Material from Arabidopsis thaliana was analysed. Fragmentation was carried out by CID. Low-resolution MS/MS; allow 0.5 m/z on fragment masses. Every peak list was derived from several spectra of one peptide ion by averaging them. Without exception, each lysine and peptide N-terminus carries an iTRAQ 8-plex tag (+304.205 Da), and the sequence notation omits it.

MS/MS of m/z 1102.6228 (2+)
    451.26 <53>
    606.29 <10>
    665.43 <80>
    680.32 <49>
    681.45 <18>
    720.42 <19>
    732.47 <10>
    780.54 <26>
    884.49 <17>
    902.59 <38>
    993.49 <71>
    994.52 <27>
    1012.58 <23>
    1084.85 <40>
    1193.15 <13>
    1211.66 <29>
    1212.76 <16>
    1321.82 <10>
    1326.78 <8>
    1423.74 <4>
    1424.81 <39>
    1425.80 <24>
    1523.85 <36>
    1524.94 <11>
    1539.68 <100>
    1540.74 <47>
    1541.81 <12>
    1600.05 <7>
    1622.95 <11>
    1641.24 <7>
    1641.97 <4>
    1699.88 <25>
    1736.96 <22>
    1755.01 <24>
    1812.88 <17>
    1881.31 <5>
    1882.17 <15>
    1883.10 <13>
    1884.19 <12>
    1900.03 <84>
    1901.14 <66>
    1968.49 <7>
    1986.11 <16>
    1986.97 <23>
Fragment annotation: 451.26 -> y1; 665.43 -> y3; 780.54 -> y4; 1321.82 -> y9; 1699.88 -> y12; 1812.88 -> y13; 606.29 -> b3; 720.42 -> b4; 1211.66 -> b8; 1424.81 -> b10; 1539.68 -> b11; 1622.95 -> b12-H2O; 1736.96 -> b13-NH3; 993.49 -> y6 or b6-H2O; 1212.76 -> b8 M+1; 1425.80 -> b10 M+1; 1540.74 -> b11 M+1
Assignment: SITNYQSINVDTLK
How sure: 0.99
Molecular formula: C83[13C]14H162N24[15N]2O31
Theoretical neutral mass: 2203.2310 Da
Share of listed intensity explained: 50%
Protein's organism: Arabidopsis thaliana